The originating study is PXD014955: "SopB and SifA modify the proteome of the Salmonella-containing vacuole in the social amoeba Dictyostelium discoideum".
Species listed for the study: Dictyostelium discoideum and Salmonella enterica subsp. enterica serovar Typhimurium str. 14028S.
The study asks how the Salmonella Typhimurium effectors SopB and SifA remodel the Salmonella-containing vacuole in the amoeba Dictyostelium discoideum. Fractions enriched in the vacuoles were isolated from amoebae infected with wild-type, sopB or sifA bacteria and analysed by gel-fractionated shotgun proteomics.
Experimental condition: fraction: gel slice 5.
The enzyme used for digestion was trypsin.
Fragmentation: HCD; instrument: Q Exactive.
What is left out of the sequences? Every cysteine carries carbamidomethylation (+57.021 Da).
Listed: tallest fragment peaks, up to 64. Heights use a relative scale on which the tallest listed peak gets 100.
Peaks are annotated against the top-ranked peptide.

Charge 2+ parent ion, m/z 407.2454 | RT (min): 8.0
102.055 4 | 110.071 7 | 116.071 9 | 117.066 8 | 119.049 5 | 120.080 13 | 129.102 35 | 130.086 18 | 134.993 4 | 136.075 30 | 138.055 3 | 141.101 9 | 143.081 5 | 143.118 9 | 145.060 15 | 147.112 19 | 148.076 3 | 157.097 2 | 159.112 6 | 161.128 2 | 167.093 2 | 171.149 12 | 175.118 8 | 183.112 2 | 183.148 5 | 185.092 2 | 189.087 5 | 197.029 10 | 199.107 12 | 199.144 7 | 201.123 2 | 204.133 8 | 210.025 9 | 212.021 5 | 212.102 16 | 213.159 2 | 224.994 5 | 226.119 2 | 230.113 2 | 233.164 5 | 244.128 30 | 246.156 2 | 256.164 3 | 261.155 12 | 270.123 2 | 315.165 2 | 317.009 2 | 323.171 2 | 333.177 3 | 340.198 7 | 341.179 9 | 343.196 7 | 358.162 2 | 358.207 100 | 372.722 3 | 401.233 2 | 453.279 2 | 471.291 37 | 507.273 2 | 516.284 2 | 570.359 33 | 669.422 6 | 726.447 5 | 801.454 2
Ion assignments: 147.11 y1 +K, 261.16 y2 +N, 358.21 y3 +P, 471.29 y4 +L, 570.36 y5 +V, 669.42 y6 +V, 726.45 y7 +G, 145.06 b2 +SG, 244.13 b3 +V, 343.20 b4 +V, 129.10 y1-H2O, 130.09 y1-NH3, 340.20 y3-H2O, 341.18 y3-NH3, 453.28 y4-H2O, 226.12 b3-H2O, 117.07 a2, 157.10 GV internal, 171.15 VV-CO internal, 199.14 VV internal, 212.10 PN internal, 213.16 VL internal, 256.16 GVV internal
Peptide matches: {"SGVVLPNK": "almost certain"}
Modifications: none
Elemental formula: C36H64N10O11
Calculated monoisotopic mass: 812.4756 Da
Explained intensity: 64%
Backbone bonds with an ion: 7 of 7
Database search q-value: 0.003
Stretches of unproven order: none